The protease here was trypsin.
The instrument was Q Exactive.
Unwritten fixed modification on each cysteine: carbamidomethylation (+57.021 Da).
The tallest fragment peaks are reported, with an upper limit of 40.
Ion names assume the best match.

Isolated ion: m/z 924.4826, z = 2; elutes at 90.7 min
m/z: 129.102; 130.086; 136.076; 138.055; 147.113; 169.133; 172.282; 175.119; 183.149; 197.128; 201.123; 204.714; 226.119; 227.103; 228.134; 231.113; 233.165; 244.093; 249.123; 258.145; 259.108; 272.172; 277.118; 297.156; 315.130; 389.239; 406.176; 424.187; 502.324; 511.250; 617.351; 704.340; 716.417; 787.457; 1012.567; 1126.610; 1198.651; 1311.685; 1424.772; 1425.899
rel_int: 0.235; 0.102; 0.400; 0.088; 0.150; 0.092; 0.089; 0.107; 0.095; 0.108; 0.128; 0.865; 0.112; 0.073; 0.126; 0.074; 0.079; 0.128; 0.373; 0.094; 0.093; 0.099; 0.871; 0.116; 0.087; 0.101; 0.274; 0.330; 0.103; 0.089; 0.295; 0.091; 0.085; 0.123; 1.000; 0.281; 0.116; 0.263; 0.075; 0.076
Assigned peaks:
- 147.113: y1
- 389.239: y3
- 502.324: y4
- 617.351: y5
- 716.417: y6
- 787.457: y7
- 1012.567: y9
- 1126.610: y10
- 1311.685: y12
- 1424.772: y13
- 277.118: b2
- 424.187: b3
- 129.102: y1-H2O
- 130.086: y1-NH3
- 258.145: y2-H2O
- 259.108: b2-H2O
- 406.176: b3-H2O
- 704.340: b6-H2O
- 249.123: a2
- 226.119: int. PQ
- 228.134: int. LN
- 297.156: int. PQA
- 511.250: int. PQAVD
Top hit: EFFLNANPQAVDLLEK
Certainty: almost certain, 99%
Mods: none; Mass error: +2.2 ppm; Explained intensity: 67%; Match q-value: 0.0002; Stretches of unproven order: E1-F2, N5-A6, P8-Q9, L14-E15